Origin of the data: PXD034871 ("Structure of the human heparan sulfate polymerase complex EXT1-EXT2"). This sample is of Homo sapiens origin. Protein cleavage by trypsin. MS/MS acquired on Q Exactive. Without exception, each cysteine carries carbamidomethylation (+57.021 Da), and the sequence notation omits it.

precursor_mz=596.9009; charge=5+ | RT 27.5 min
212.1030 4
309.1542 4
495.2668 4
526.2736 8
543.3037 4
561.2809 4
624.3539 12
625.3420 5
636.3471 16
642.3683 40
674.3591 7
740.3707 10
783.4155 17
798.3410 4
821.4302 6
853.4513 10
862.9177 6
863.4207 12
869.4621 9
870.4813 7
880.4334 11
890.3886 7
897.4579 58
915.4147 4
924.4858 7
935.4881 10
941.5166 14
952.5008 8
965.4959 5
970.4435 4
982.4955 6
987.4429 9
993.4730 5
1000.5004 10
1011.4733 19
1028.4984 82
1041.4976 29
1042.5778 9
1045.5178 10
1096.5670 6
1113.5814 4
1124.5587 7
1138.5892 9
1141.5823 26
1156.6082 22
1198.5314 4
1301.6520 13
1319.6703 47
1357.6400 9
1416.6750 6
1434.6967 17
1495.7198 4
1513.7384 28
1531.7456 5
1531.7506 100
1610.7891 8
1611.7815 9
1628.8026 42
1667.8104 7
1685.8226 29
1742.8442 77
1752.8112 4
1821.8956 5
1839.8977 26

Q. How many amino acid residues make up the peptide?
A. Its length is 27 residues.

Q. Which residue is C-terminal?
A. Arginine, R.

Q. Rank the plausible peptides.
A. GTNHLLFNMLPGGPPDYNTALDVPRDR (99%)

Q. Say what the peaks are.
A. int. PGG 212.1030 | int. PGGP 309.1542 | y4-NH3 526.2736 | y4 543.3037 | y5-H2O 624.3539 | y5-NH3 625.3420 | b6 636.3471 | y5 642.3683 | y6-NH3 740.3707 | b7 783.4155 | y7-NH3 853.4513 | y16-H2O++ 862.9177 | y16-NH3++ 863.4207 | a8 869.4621 | y7 870.4813 | b8-NH3 880.4334 | b8 897.4579 | y8-NH3 924.4858 | y8 941.5166 | a9 1000.5004 | b9-NH3 1011.4733 | b9 1028.4984 | a10 1113.5814 | b10-NH3 1124.5587 | y10-H2O 1138.5892 | b10 1141.5823 | y10 1156.6082 | y11-H2O 1301.6520 | y11 1319.6703 | y12-H2O 1416.6750 | y12 1434.6967 | y13-H2O 1513.7384 | y13 1531.7506 | y14-H2O 1610.7891 | y14-NH3 1611.7815 | y14 1628.8026 | y15-H2O 1667.8104 | y15 1685.8226 | y16 1742.8442 | y17-H2O 1821.8956 | y17 1839.8977

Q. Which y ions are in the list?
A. y4, y5, y7, y8, y10, y11, y12, y13, y14, y15, y16 and y17.

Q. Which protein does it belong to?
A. Exostosin-2 (EXT2, Q93063), residues 183 to 209.

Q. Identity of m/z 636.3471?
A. m/z: 636.3471 | Ion: b6 | Description: the first 6 residues (GTNHLL), charge 1+